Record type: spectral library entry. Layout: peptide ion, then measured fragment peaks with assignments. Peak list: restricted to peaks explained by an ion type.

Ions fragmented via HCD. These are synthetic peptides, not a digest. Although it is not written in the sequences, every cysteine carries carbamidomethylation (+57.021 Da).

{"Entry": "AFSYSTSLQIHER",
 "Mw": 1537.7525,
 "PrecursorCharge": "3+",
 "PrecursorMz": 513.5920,
 "mass_to_charge": [120.081, 136.076, 191.118, 219.113, 251.104, 306.146, 441.219, 489.916, 492.268, 507.587, 535.784, 617.310, 618.302, 651.833, 652.323, 660.831],
 "h": [234, 57, 419, 264, 48, 48, 64, 78, 119, 476, 294, 178, 47, 67, 57, 999],
 "ion": ["immonium F", "immonium Y", "a2", "b2", "SY internal", "b3", "y3", "y12^3", "y8^2", "p-18^3", "y9^2", "y10^2", "b11^2", "y11-18^2", "y11-17^2", "y11^2"]}
How sure: 0.98

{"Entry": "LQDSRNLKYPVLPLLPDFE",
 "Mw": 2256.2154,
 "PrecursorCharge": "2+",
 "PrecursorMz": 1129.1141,
 "mass_to_charge": [507.208, 620.297, 827.449, 830.429, 876.013, 943.518, 951.025, 955.524, 982.058, 1055.586, 1118.592, 1139.631, 1302.694, 1314.724, 1427.803, 1751.032],
 "h": [279, 70, 71, 448, 999, 159, 450, 184, 875, 200, 597, 424, 136, 158, 452, 183],
 "ion": ["y4", "y5", "b7", "y7", "b15^2", "y8", "y16^2", "b8", "b17^2", "b18^2", "b9", "y10", "y11", "b11", "b12", "b15"]}
How sure: 0.99